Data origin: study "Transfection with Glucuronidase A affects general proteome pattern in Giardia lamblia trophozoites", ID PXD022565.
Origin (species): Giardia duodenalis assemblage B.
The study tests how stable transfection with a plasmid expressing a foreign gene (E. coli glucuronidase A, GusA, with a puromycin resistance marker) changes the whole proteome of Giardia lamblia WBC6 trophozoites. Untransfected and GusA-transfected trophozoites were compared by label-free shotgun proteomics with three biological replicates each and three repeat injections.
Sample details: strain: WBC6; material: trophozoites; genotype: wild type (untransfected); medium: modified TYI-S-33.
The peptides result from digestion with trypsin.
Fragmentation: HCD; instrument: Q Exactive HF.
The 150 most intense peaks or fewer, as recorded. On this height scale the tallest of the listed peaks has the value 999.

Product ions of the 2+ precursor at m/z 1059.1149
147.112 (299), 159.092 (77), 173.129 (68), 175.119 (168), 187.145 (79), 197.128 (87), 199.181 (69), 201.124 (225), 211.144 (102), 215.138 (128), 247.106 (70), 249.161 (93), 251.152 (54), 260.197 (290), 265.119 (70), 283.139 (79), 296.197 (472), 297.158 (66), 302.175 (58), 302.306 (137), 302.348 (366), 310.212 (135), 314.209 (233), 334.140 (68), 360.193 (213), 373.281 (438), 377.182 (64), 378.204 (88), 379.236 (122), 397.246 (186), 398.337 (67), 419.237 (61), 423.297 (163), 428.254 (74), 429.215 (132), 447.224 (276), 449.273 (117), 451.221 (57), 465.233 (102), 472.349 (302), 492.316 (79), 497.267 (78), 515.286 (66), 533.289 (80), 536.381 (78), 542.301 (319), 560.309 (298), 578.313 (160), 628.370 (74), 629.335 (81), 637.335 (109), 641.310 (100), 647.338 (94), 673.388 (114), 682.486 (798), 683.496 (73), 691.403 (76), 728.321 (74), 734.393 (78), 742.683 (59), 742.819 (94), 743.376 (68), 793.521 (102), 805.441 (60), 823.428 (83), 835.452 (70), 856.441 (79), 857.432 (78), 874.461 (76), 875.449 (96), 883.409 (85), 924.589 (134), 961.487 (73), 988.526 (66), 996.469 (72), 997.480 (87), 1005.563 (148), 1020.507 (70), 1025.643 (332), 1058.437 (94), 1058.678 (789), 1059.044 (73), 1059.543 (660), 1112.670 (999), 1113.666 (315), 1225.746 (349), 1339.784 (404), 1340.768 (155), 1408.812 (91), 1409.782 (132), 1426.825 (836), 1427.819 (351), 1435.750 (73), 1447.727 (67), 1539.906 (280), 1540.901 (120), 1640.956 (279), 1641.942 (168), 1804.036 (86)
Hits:
- LSLYTLSNLSTNQPLVLLK [possible, 50%]
- LSLYTLSNLSTNQPIVLLK [possible, 50%]
Neutral mass: 2116.215 Da
Fragment ions under the best match:
147.112 y1
260.197 y2
373.281 y3
472.349 y4
682.486 y6
924.589 y8
1025.643 y9
1112.670 y10
1225.746 y11
1339.784 y12
1426.825 y13
1539.906 y14
1640.956 y15
1804.036 y16
201.124 b2
314.209 b3
578.313 b5
691.403 b6
1005.563 b9
1435.750 b13
793.521 y7-17
1408.812 y13-18
296.197 b3-18
560.309 b5-18
673.388 b6-18
874.461 b8-18
875.449 b8-17
988.526 b9-17
173.129 a2
187.145 internal TL-28
197.128 internal TL-18
211.144 internal PL
215.138 internal TL
247.106 internal YT-18
265.119 internal YT
310.212 internal PLV
360.193 internal LYT-18
378.204 internal LYT
423.297 internal PLVL
428.254 internal LSNL
465.233 internal SLYT
536.381 internal PLVLL
683.496 y6 13C
1113.666 y10 13C
1427.819 y13 13C
1540.901 y14 13C